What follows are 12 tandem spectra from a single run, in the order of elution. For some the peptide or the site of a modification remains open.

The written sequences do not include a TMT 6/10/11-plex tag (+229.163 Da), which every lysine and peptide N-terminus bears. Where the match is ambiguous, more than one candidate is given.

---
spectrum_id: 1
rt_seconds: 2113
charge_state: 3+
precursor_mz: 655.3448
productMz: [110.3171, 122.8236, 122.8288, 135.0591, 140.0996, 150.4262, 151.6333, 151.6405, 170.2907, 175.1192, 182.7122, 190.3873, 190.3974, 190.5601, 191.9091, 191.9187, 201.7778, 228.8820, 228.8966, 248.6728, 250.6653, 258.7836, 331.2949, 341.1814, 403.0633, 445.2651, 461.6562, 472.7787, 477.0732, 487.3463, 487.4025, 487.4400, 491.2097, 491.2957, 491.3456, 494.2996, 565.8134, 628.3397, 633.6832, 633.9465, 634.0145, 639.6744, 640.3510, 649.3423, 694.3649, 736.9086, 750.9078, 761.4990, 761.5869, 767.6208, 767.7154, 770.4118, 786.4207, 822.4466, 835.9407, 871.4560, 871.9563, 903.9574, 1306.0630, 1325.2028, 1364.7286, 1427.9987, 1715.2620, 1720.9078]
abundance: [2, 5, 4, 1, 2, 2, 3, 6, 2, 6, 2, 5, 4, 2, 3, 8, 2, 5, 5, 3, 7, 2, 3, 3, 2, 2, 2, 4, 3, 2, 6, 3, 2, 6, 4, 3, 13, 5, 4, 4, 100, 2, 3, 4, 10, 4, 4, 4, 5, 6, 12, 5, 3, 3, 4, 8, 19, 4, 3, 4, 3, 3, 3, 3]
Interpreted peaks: p-CH4SO+++ (634.0145), b6++ (565.8134), b8++ (694.3649), y1 (175.1192), y7-CH4SO (770.4118), b4++ (472.7787), b9++ (750.9078), p-H2O+++ (649.3423), b10++ (786.4207)
Top hit: NKENADEQIAAM(+15.99)R (strong, 90%)
Calculated monoisotopic mass: 1963.0199 Da; Intensity explained: 40%

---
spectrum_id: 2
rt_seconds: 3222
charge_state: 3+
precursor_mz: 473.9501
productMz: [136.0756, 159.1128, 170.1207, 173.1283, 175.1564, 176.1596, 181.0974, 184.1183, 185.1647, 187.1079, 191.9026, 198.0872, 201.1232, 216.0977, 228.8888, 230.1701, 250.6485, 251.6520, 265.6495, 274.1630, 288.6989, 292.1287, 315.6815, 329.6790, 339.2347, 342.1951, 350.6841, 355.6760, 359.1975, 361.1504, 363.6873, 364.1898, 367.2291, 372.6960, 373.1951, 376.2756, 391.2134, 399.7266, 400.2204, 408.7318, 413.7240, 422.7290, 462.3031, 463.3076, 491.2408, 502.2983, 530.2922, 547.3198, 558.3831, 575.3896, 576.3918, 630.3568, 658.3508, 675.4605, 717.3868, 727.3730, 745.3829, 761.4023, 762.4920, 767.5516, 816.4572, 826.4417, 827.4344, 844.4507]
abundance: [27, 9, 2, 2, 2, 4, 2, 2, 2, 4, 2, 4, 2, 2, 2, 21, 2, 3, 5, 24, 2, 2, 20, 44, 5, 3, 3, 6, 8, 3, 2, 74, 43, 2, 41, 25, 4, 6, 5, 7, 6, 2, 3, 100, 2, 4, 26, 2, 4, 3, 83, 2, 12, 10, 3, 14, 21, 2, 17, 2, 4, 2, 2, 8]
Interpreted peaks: y2 (463.3076), y3 (576.3918), b4-H2O++ (364.1898), b3++ (329.6790), b1 (367.2291), b4++ (373.1951), imm(Y) (136.0756), b2 (530.2922), y1 (376.2756), b4 (745.3829), cleaved tag (230.1701), y5 (762.4920), b4-H2O (727.3730), b3 (658.3508), y4 (675.4605), internal SV-CO (159.1128), b5 (844.4507), b5-H2O++ (413.7240), a1 (339.2347), b2++ (265.6495), internal QS-H2O (198.0872), internal SV (187.1079), a5 (816.4572), y3-H2O (558.3831), a2 (502.2983), a4 (717.3868), b5++ (422.7290), internal QS (216.0977), y3++ (288.6989), b5-H2O (826.4417), b1++ (184.1183), internal YQ (292.1287), internal LS (201.1232), a3 (630.3568), internal LS-CO (173.1283)
Top hit: HYQSVLSK (very strong, 99%)
Calculated monoisotopic mass: 1418.8287 Da; Intensity explained: 83%

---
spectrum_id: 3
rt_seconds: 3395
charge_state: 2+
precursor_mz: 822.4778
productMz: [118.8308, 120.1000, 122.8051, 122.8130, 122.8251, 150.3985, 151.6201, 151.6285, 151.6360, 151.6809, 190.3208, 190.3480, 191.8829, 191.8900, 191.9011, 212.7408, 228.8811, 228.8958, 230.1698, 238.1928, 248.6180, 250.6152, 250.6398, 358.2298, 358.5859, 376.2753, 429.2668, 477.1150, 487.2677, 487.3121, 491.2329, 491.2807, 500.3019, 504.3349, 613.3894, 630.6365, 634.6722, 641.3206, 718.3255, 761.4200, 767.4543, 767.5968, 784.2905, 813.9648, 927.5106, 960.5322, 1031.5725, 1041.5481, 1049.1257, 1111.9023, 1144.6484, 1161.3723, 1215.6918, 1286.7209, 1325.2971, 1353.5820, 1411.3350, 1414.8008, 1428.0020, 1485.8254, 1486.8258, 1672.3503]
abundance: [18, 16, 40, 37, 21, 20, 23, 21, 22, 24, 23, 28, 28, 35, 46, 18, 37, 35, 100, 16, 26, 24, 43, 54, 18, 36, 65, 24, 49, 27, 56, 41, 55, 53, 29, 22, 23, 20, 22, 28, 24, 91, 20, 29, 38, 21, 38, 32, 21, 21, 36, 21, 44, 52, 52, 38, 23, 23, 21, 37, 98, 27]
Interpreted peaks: cleaved tag (230.1698), b2 (429.2668), b3 (500.3019), b1 (358.2298), y2 (504.3349), y10 (1286.7209), y9 (1215.6918), y7 (1031.5725), b7 (927.5106), y1 (376.2753), y8 (1144.6484), b8 (1041.5481), p-NH3++ (813.9648), b4 (613.3894), y2-NH3 (487.3121), y6 (960.5322)
Top hit: QAALANENVQK (very strong, 99%)
Calculated monoisotopic mass: 1642.9408 Da; Intensity explained: 33%

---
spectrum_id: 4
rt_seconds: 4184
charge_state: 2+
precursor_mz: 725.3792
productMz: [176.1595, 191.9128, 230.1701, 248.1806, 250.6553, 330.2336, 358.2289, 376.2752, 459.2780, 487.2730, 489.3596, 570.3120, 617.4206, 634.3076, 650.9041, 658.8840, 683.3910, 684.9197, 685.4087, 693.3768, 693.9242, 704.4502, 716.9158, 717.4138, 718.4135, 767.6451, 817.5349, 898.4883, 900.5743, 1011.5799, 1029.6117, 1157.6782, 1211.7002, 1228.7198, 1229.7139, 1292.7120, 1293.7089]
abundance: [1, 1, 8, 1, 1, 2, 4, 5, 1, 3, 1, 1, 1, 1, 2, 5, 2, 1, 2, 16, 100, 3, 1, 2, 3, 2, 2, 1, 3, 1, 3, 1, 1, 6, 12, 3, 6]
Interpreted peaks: cleaved tag (230.1701)
Top hit: EAAELGGLM(+15.99)ASR (weak, 60%)

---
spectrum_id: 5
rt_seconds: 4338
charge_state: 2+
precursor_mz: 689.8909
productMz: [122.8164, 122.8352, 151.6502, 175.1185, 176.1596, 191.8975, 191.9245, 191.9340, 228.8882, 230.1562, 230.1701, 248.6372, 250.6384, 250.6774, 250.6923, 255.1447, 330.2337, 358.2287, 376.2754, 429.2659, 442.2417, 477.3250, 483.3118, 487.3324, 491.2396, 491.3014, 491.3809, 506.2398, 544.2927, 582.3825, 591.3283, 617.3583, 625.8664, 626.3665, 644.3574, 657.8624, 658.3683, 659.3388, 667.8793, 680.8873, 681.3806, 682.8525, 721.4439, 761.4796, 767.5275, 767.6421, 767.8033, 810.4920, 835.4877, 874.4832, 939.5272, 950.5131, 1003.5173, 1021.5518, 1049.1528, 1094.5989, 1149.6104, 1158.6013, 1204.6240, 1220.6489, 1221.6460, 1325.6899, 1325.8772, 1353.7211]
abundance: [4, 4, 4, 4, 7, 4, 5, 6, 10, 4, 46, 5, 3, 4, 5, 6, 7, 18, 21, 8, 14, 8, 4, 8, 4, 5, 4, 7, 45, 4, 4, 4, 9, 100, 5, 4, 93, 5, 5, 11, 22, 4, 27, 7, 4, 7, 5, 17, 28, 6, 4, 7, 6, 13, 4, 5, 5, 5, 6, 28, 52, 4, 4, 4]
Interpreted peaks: cleaved tag (230.1701), b3 (544.2927), y5 (835.4877), y4 (721.4439), p-NH3++ (681.3806), y1 (376.2754), b1 (358.2287), y7 (1021.5518), p-H2O++ (680.8873), y2 (477.3250), b2 (429.2659), a1 (330.2337), y6 (950.5131)
Top hit: QADNPFTK (very strong, 99%)
Calculated monoisotopic mass: 1377.7658 Da; Intensity explained: 33%

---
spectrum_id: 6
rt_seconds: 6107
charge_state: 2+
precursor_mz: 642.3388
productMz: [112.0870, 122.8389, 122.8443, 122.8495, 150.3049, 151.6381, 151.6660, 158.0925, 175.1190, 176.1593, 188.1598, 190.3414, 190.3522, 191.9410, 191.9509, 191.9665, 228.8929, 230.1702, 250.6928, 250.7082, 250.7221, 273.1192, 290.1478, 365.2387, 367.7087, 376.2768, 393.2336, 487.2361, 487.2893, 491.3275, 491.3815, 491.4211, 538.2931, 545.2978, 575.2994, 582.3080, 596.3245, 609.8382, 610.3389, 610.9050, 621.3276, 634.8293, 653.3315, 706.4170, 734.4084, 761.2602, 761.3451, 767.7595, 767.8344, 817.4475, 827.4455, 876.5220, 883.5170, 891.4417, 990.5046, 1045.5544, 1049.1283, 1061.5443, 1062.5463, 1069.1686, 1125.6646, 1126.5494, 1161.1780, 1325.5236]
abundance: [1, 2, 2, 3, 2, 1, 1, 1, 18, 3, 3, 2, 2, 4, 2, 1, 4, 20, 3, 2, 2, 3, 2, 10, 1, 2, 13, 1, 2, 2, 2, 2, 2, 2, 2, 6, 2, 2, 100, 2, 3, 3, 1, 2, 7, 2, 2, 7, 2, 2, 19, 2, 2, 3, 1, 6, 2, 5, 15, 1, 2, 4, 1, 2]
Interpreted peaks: p-CH4SO++ (610.3389), cleaved tag (230.1702), y7-CH4SO (827.4455), y1 (175.1190), b1 (393.2336), a1 (365.2387), b4 (734.4084), b7-CH4SO (1045.5544), b3 (621.3276), y7 (891.4417), y2-NH3 (273.1192), b5-CH4SO (817.4475), y2 (290.1478), a4 (706.4170), imm(R-NH3) (112.0870), y1-NH3 (158.0925)
Top hit: YPMLM(+15.99)IDR (very strong, 98%)
Calculated monoisotopic mass: 1282.6617 Da; Intensity explained: 64%

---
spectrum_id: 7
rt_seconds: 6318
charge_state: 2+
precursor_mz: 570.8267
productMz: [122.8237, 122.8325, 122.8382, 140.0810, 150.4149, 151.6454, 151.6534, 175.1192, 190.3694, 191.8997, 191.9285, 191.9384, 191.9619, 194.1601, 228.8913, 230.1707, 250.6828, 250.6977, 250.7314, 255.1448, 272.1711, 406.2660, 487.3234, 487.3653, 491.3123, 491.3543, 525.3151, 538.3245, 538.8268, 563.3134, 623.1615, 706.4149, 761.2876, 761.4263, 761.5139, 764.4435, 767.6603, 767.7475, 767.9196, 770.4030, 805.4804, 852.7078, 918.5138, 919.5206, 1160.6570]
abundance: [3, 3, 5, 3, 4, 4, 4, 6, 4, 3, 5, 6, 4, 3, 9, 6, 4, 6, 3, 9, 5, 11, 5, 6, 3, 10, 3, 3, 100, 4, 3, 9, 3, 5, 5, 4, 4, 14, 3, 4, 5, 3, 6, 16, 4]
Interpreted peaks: p-CH4SO++ (538.8268), y2-NH3 (255.1448), b4-CH4SO (706.4149), cleaved tag (230.1707), y1 (175.1192), b5-CH4SO (805.4804), y2 (272.1711), b4 (770.4030), y6 (764.4435)
Top hit: M(+15.99)FFVVPR (strong, 90%)
Calculated monoisotopic mass: 1139.6364 Da; Intensity explained: 45%

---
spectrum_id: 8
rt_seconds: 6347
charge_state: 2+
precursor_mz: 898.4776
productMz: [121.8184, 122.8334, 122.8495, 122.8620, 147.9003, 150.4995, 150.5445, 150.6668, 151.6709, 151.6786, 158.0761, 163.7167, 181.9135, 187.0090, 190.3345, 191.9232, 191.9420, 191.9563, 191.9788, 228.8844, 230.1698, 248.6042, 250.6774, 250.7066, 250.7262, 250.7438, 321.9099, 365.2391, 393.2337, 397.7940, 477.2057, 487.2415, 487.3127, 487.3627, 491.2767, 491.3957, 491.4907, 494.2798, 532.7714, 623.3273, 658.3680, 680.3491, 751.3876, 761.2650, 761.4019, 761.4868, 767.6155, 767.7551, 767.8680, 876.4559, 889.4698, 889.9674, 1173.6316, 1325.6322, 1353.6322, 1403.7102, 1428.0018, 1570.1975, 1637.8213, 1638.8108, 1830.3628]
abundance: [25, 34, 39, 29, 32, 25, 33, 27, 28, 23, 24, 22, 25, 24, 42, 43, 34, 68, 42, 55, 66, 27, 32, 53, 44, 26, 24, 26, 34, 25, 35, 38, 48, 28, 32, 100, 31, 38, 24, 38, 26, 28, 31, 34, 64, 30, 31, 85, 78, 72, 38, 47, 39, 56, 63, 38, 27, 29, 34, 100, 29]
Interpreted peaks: cleaved tag (230.1698), p-NH3++ (889.9674), y12 (1173.6316), y14 (1403.7102), b2 (494.2798), p-H2O++ (889.4698), b3 (623.3273), b1 (393.2337), b5 (751.3876), b4 (680.3491), a1 (365.2391)
Top hit: YTEGAIEAAATLSNR (strong, 90%)
Calculated monoisotopic mass: 1794.9315 Da; Intensity explained: 17%

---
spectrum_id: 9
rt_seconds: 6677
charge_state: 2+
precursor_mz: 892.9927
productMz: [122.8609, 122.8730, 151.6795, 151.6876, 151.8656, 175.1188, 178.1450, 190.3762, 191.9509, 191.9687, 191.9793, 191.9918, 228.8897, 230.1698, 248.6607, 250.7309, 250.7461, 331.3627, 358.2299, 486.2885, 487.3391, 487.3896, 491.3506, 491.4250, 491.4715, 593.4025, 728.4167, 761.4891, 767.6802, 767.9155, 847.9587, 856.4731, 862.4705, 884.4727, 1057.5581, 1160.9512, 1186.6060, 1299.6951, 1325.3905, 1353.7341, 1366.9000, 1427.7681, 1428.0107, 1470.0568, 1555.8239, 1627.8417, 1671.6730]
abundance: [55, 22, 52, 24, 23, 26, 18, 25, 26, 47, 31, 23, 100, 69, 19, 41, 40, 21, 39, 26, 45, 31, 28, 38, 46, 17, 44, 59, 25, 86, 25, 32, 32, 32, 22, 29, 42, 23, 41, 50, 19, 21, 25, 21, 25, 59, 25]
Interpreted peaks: cleaved tag (230.1698), b4 (728.4167), y11 (1186.6060), b1 (358.2299), p-NH3++ (884.4727), y1 (175.1188), b2 (486.2885), y12 (1299.6951), y10 (1057.5581), y13 (1427.7681)
Top hit: QQIEAAEALALNER (strong, 90%)
Calculated monoisotopic mass: 1783.9631 Da; Intensity explained: 21%

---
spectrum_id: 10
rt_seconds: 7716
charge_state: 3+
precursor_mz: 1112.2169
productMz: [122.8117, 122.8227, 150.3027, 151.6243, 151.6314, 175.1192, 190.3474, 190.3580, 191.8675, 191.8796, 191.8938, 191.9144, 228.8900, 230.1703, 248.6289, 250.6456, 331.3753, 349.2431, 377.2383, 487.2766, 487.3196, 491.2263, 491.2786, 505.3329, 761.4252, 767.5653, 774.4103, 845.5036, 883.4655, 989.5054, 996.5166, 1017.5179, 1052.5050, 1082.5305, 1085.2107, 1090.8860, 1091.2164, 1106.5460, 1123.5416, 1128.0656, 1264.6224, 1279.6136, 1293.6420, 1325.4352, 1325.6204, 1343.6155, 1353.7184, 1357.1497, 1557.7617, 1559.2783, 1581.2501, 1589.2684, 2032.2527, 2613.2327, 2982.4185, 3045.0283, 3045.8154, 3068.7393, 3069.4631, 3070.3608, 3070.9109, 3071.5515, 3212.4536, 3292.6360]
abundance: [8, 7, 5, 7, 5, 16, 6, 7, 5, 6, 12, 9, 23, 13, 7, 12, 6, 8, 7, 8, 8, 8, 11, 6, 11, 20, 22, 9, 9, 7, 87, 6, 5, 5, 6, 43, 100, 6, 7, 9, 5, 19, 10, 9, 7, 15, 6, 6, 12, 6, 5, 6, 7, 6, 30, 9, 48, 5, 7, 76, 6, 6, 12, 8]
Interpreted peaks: p-CH4SO+++ 13C (1091.2164), y16++ (996.5166), p-CH4SO+++ (1090.8860), y7 (774.4103), b10-CH4SO (1279.6136), y1 (175.1192), b10 (1343.6155), cleaved tag (230.1703), y12 (1293.6420), y14++ (883.4655), a1 (349.2431), b1 (377.2383), y10 (1123.5416), b8-CH4SO (1017.5179), b16++ (1106.5460), y9 (1052.5050)
Top hit: FM(+15.99)VANTGDFDPEKDAVAYDQLGSVDR (strong, 90%)
Calculated monoisotopic mass: 3333.6229 Da; Intensity explained: 42%

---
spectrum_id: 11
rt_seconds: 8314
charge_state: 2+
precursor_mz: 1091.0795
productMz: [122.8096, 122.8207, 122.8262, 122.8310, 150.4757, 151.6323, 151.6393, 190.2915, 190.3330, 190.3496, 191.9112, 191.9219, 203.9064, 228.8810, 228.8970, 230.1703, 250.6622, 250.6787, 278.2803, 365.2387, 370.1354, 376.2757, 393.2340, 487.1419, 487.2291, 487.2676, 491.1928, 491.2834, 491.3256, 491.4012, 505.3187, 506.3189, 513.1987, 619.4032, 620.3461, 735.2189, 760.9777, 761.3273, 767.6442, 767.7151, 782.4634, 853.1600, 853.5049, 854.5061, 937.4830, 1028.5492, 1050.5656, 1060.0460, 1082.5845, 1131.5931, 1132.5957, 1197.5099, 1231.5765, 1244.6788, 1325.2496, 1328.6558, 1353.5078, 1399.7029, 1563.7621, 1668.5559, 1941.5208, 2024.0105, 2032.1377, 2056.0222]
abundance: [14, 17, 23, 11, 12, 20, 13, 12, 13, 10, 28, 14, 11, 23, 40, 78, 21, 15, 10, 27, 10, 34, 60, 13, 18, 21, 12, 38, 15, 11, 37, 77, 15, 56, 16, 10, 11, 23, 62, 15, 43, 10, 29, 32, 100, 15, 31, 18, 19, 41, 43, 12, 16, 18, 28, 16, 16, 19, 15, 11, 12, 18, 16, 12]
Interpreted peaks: y6 (937.4830), cleaved tag (230.1703), b2 (506.3189), b1 (393.2340), b3 (619.4032), b4 (782.4634), b7 13C (1132.5957), b7 (1131.5931), y2 (505.3187), y1 (376.2757), b5 13C (854.5061), y7 (1050.5656), b5 (853.5049), a1 (365.2387), y10 (1399.7029), b8 (1244.6788), y9 (1328.6558), y3 (620.3461), internal YAYD (513.1987)
Top hit: YIIYAYDLPGYDEK (very strong, 99%)
Calculated monoisotopic mass: 2180.1447 Da; Intensity explained: 50%

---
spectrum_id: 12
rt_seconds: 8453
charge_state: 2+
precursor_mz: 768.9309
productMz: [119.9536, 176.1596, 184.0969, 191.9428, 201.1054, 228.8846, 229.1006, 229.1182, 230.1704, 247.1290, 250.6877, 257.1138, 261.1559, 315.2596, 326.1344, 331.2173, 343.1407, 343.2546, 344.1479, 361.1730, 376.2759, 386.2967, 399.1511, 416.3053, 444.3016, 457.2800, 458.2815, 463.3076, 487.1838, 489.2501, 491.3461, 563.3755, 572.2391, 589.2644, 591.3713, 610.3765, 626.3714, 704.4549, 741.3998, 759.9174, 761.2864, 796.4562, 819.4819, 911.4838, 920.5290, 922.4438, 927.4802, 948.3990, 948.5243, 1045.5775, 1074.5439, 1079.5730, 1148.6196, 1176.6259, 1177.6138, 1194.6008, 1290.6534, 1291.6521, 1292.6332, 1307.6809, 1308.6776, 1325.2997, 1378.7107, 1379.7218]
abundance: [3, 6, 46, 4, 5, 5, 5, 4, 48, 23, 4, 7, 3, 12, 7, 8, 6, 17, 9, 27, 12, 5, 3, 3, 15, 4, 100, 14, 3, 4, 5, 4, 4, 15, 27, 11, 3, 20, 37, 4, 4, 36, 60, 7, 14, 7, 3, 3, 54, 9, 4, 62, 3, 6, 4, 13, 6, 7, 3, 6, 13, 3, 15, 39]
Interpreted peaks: b2 (458.2815), y7 (1079.5730), cleaved tag (230.1704), b5 (741.3998), y4 (796.4562), b1 (343.2546), y2 (463.3076), y8 (1194.6008), a1 (315.2596), y1 (376.2759), y3 (610.3765), y5 (911.4838), b7 (1074.5439), p-H2O++ (759.9174), b6 (927.4802), b4 (626.3714), internal DPAD (399.1511)
Top hit: IDPADWFSK (very strong, 99%)
Calculated monoisotopic mass: 1535.8390 Da; Intensity explained: 42%

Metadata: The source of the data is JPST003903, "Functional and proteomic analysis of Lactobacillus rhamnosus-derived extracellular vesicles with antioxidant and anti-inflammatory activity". The sample was taken from Lacticaseibacillus rhamnosus. Proteins were subjected to digestion with trypsin. The peptide ions were fragmented by HCD.